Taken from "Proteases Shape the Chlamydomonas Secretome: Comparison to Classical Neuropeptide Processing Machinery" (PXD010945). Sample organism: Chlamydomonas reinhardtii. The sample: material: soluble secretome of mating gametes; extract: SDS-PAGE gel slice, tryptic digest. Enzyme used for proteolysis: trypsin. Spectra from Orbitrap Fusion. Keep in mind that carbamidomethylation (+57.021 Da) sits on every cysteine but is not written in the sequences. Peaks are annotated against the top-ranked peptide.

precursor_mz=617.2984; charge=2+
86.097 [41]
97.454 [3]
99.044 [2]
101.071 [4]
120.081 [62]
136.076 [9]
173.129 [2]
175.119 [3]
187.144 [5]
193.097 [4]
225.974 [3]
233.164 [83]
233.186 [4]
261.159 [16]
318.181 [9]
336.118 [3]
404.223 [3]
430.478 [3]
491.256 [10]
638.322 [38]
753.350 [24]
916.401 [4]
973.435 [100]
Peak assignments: {"imm L/I": 86.097, "imm F": 120.081, "imm Y": 136.076, "y1": 175.119, "a2": 233.164, "b2": 261.159, "b3": 318.181, "int(GYD)": 336.118, "y4": 404.223, "y5": 491.256, "y6": 638.322, "y7": 753.350, "y9": 973.435}
Assignment: FIGYDFSTGAR (0.99)
Monoisotopic mass: 1232.5826 Da
Intensity explained: 92%
Backbone bonds with an ion: 7 of 10
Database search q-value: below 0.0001
Protein match: VWFA domain-containing protein (CHLRE_09g401900v5, A0A2K3DCR6)
Observed mass: 1232.582 Da
Order not fixed by the main ion series: F1-I2, T8-A10